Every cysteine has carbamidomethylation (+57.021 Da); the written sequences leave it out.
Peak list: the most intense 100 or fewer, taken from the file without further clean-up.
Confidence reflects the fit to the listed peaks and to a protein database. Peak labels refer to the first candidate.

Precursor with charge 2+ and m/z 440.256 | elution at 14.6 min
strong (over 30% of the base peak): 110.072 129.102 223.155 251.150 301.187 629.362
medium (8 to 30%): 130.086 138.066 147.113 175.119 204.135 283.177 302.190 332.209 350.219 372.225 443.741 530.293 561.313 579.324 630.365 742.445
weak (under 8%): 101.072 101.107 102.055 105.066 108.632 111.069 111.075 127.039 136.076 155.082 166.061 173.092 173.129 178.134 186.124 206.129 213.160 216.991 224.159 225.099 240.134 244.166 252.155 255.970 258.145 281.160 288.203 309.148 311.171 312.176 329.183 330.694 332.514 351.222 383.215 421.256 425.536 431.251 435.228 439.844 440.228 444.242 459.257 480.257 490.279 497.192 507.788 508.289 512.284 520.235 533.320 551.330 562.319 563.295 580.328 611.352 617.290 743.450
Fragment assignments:
- 147.113: y1
- 204.135: y2
- 301.187: y3
- 372.225: y4
- 459.257: y5
- 530.293: y6
- 629.362: y7
- 742.445: y8
- 251.150: b2
- 350.219: b3
- 421.256: b4
- 508.289: b5
- 579.324: b6
- 129.102: y1-H2O
- 130.086: y1-NH3
- 186.124: y2-H2O
- 283.177: y3-H2O
- 512.284: y6-H2O
- 611.352: y7-H2O
- 332.209: b3-H2O
- 490.279: b5-H2O
- 561.313: b6-H2O
- 281.160: b6-H2O++
- 223.155: a2
- 551.330: a6
- 431.251: parent-H2O++
- 155.082: int PG
- 213.160: int LV
- 240.134: int VAS-H2O
- 258.145: int VAS
- 329.183: int VASA
- 101.107: immonium K
- 110.072: immonium H
- 111.075: immonium H isotope
- 224.159: a2 isotope
- 252.155: b2 isotope
- 302.190: y3 isotope
- 351.222: b3 isotope
- 562.319: b6-H2O isotope
- 580.328: b6 isotope
- 630.365: y7 isotope
- 743.450: y8 isotope
Assignment: HLVASAPGK, probability 0.99
Modified residues: none; Molecular formula: C39H66N12O11; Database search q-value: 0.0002; Neutral mass: 878.497 Da; Residues the ladder does not order: none

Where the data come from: Protease used: trypsin. Acquired on Q Exactive HF-X.